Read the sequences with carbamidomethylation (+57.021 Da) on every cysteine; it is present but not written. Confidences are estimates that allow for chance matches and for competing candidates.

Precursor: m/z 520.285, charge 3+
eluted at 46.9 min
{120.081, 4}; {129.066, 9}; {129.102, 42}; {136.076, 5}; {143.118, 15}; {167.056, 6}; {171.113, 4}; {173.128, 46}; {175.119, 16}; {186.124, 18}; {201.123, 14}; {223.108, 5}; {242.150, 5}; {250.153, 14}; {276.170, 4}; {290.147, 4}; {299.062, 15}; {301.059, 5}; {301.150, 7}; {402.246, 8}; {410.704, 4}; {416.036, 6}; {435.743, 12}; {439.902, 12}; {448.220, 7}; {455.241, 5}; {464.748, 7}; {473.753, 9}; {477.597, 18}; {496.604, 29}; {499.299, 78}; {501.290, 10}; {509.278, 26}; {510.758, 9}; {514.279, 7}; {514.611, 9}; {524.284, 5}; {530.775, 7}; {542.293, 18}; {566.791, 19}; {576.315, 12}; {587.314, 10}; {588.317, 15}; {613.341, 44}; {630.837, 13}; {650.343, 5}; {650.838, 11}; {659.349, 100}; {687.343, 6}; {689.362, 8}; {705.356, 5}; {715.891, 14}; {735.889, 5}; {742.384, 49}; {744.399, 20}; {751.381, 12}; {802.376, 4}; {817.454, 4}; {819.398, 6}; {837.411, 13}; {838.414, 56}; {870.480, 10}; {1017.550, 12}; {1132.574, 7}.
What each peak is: 659.349 = y(11)^2+, 499.299 = y(4), 742.384 = y(6), 613.341 = y(5), 496.604 = y(13)^3+, 509.278 = y(8)^2+, 744.399 = y(13)^2+, 566.791 = y(9)^2+, 542.293 = b(6), 186.124 = int GK, 477.597 = y(12)^3+, 175.119 = y(1), 143.118 = int GI-CO, 250.153 = y(4)^2+, 715.891 = y(12)^2+, 630.837 = y(10)^2+, 439.902 = y(11)^3+, 435.743 = y(7)^2+, 1017.550 = y(8), 650.838 = y(11)-NH3^2+, 870.480 = y(7), 514.611 = prec-NH3^3+, 129.066 = b(2), 473.753 = b(9)^2+, 689.362 = b(7), 402.246 = y(3), 301.150 = int GKD, 514.279 = prec-H2O^3+, 1132.574 = y(9), 530.775 = b(10)^2+, 448.220 = int GKDF, 464.748 = b(9)-H2O^2+, 735.889 = y(13)-NH3^2+, 242.150 = b(3), 650.343 = y(11)-H2O^2+, 524.284 = b(6)-H2O, 171.113 = int GI, 120.081 = imm. F, 276.170 = int FK, 817.454 = b(8)
Call: AGIGKDFKENPNLR - very strong
PTMs: none; Chemical formula: C68H111N21O21; Calculated mass: 1557.8263 Da; Share of listed intensity explained: 68%; Protein: Serine/threonine-protein kinase PRP4 homolog (PRP4K, Q13523); Protein positions: 652-665; Protein's organism: Homo sapiens; Neutral mass: 1557.833 Da

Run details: Sample source (organism): Homo sapiens. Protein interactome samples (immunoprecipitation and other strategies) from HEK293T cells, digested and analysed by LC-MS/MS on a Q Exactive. Experimental condition: strain: HEK293T; material: cells. Dissociation method: HCD.